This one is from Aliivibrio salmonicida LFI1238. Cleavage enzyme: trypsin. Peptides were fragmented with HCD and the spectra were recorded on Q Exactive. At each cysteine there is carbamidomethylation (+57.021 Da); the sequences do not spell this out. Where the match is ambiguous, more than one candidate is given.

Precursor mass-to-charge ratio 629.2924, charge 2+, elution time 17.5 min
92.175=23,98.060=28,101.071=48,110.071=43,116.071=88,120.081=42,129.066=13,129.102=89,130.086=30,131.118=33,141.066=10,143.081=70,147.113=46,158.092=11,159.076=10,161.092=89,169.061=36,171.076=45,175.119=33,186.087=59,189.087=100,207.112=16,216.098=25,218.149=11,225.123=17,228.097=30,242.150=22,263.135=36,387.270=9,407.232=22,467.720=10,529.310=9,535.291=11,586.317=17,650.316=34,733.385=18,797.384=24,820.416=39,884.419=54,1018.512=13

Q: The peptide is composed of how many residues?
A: 11 amino acid residues.

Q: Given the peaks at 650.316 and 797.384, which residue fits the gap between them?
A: The match is phenylalanine (F): gap 147.068, residue mass 147.068.

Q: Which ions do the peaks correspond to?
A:
147.11: y1
407.23: y3
535.29: y4
650.32: y5
797.38: y6
884.42: y7
189.09: b2
129.10: y1-H2O
130.09: y1-NH3
586.32: y5-CH4SO
733.39: y6-CH4SO
820.42: y7-CH4SO
171.08: b2-H2O
228.10: b3-H2O
161.09: a2
101.07: immonium Q
120.08: immonium F

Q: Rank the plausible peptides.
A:
#1 STGQSFDQM[+15.9949]LK | 99%

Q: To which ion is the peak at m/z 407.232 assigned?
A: That peak, m/z 407.232, is y3: the last 3 residues (MLK), charge 1+.

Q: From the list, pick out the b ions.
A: b2.

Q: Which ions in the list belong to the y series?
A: y1, y3, y4, y5, y6 and y7.

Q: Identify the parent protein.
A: Protein PmbA (Protein TldE) (pmbA, B6EM96), residues 352 to 362.